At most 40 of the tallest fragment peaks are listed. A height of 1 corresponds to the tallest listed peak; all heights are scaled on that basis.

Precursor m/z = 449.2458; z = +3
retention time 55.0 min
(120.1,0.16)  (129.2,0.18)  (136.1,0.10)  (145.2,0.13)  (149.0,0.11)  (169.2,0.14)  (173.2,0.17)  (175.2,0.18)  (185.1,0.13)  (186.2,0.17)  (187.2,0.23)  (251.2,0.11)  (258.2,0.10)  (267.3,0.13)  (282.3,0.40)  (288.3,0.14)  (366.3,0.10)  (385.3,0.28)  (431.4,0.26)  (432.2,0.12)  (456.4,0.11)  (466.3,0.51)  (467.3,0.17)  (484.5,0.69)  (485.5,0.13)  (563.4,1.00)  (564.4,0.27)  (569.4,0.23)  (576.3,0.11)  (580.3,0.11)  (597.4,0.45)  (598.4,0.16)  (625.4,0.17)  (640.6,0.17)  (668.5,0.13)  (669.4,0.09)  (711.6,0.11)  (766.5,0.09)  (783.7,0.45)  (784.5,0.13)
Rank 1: RVEVLADPGSFR (prob. 99%)
Modifications: none
Calculated mass: 1344.7150 Da
Cleavages seen: 7 of 11
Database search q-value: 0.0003
Source protein: Acetyl-coenzyme A carboxylase carboxyl transferase subunit beta (accD, Q9RV15)
Residues whose order the peaks leave open: R1-E3, G9-F11
Interpreted peaks: Imm-F at 120.1 | a(1)+ at 129.2 | y(1)+ at 175.2 | y(5)++ at 282.3 | b(3)+ at 385.3 | a(4)+ at 456.4 | y(4)+ at 466.3 | b(4)+ at 484.5 | b(4)+ iso1 at 485.5 | y(5)+ at 563.4 | y(5)+ iso1 at 564.4 | b(5)+ at 597.4 | b(5)+ iso1 at 598.4 | b(6)+ at 668.5 | b(7)+ at 783.7 | b(7)+ iso1 at 784.5

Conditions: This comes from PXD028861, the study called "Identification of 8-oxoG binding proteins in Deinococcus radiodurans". Sampled organism(s): Deinococcus radiodurans R1 = ATCC 13939 = DSM 20539. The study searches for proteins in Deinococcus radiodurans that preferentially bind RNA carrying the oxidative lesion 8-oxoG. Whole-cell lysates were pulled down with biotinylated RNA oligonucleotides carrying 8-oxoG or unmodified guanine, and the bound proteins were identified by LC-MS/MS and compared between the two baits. The sample: strain: R1 (ATCC 13939); material: whole-cell lysate; genotype: wild type; treatment: 8-oxoG-modified RNA bait; medium: TGY; time: harvested at OD600 0.8; extract: RNA affinity pull-down eluate. Protease for the digest: trypsin. Fragmentation method: HCD. Fragment m/z values are accurate only to about 0.5.